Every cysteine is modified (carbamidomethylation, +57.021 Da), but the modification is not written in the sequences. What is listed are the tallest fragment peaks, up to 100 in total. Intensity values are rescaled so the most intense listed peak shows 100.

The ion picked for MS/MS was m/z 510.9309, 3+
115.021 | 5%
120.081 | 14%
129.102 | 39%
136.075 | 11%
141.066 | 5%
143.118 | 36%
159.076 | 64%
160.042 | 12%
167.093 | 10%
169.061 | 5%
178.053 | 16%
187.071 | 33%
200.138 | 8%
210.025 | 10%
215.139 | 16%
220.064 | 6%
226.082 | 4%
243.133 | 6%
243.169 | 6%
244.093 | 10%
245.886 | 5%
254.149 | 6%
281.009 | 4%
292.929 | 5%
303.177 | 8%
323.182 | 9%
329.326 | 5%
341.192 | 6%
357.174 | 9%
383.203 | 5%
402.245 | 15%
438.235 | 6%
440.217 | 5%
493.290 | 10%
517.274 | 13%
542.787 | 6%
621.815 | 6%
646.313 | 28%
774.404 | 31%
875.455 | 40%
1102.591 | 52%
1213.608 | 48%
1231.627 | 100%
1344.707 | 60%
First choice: DAIENLTKEDVQR
How sure: confident
Other contenders: n/a
Theoretical neutral mass: 1529.7686 Da
Error: +1.5 ppm
Protein match: Zinc protease (SAMN05444388_1068, A0A1M5PRW3)
Organism: Flavobacterium johnsoniae
Precursor neutral mass: 1529.771 Da
Residues whose order the peaks leave open: D1-A2, N5-L6, Q12-R13
Assignments: y10 = 1231.627 | a2 = 159.076 | y11 = 1344.707 | y9 = 1102.591 | y10-H2O = 1213.608 | y7 = 875.455 | b2 = 187.071 | y6 = 774.404 | y5 = 646.313 | internal LT = 215.139 | y3 = 402.245 | y4 = 517.274 | internal EN = 244.093 | internal IEN = 357.174 | y2 = 303.177 | y9-H2O^2 = 542.787 | y7^2 = 438.235 | internal IE = 243.133 | b2-H2O = 169.061 | internal EN-H2O = 226.082

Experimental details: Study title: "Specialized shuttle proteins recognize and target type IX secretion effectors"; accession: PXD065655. Organism of origin: Flavobacterium johnsoniae. The study asks which PorP/SprF-like shuttle proteins recognize Type B C-terminal domains (CTDs) of type IX secretion substrates in Flavobacterium johnsoniae. Strains producing sfGFP fused to various CTDs, or periplasmic sfGFP as a control, were cross-linked and anti-GFP pull-downs were analysed by label-free quantitative proteomics, with three biological replicates each injected three times. The sample: strain: CJ1827 (streptomycin-resistant derivative of ATCC 17061); material: cell lysate; medium: Casitone Yeast Extract (CYE); extract: anti-GFP co-immunoprecipitation after DSSO cross-linking. The enzyme used for digestion was trypsin. Acquisition was done on Q Exactive Plus. Note that fragments of known charge are reported as if singly charged.